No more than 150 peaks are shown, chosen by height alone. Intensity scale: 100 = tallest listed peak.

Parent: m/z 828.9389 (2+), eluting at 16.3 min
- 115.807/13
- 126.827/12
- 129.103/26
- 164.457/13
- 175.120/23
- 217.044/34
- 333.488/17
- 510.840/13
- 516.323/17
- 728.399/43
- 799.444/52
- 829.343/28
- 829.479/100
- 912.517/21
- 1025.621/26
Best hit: C[Carbamidomethyl]KDEVLLAPDVNKR, 0.90
Intensity explained: 42%; Cleavages seen: 6 of 13; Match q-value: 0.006; Measured neutral mass: 1655.863 Da
Peak assignments: 175.12 is y1; 516.32 is y4; 728.40 is y6; 799.44 is y7; 912.52 is y8; 1025.62 is y9

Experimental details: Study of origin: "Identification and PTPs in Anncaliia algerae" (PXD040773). Species of origin: Anncaliia algerae. The sample: material: purified polar tubes from germinated spores; extract: total extract: 2.5% SDS with 100 mM DTT. Digestion protease: trypsin. Spectra from Q Exactive HF, fragmentation method HCD.